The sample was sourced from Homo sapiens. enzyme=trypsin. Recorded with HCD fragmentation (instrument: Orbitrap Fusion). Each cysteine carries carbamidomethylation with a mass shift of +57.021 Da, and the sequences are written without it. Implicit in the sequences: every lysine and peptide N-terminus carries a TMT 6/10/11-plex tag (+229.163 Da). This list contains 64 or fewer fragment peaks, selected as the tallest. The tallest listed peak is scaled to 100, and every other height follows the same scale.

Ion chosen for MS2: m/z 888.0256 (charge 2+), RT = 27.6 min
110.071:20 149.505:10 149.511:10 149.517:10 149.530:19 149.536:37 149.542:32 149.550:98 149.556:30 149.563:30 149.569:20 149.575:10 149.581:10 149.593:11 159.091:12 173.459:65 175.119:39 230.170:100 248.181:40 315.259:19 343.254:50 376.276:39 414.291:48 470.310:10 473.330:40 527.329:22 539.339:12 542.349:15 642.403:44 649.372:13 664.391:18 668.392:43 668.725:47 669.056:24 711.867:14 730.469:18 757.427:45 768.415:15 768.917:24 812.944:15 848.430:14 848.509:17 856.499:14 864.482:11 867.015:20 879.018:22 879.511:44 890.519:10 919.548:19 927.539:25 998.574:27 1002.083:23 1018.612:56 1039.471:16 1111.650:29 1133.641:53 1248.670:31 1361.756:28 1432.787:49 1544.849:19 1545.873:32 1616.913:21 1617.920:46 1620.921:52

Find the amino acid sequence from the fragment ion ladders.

Precursor: m/z 888.0256; charge: 2+; neutral mass: 1774.037 Da.

Starting from water plus a proton (19.018), the y series reads from the C-terminus:
y1 175.119: +156.101 = R
y(n) 470.310: +295.191 = an unassigned stretch
y(n) 527.329: +57.019 = G
y(n) 664.391: +137.062 = H
y(n) 848.509: +184.118 = a gap that could be A + L/I
y(n) 919.548: +71.039 = A
y(n) 1018.612: +99.064 = V
y(n) 1133.641: +115.029 = D
y(n) 1248.670: +115.029 = D
y(n) 1361.756: +113.086 = L/I
y(n) 1432.787: +71.031 = A
The last y ion falls 342.26 short of MH+, which corresponds to L/I with the terminal +229.16

Reading from the N-terminal end, the b series starts at a proton (1.007):
b1 343.254: +342.247 = L/I with the terminal +229.16
b2 414.291: +71.037 = A
b4 642.403: +228.112 = a gap that could be D + L/I, or E + V, or M + P
b5 757.427: +115.024 = D
b6 856.499: +99.072 = V
b7 927.539: +71.040 = A
b8 998.574: +71.035 = A
b9 1111.650: +113.076 = L/I

These singly charged ions give only part of the sequence: LALDDVAALHG<gap 295.191>R. L stands for leucine or isoleucine, which have the same mass.

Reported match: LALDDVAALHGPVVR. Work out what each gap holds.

PVV weighs 295.190, for the gap of 295.191.
The whole peptide comes to 1774.030 Da, against 1774.037 measured.

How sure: firm, 99%
Annotation:
Imm-H 110.071
y1 175.119
whole tag 230.170
a1 315.259
b1 343.254
b2 414.291
y4 470.310
y5 527.329
b4 642.403
y6 664.391
b5 757.427
y8 848.509
b6 856.499
precursor-18(2+) 879.018
precursor-17(2+) 879.511
y9 919.548
b7 927.539
b8 998.574
y10 1018.612
b9 1111.650
y11 1133.641
y12 1248.670
y13 1361.756
y14 1432.787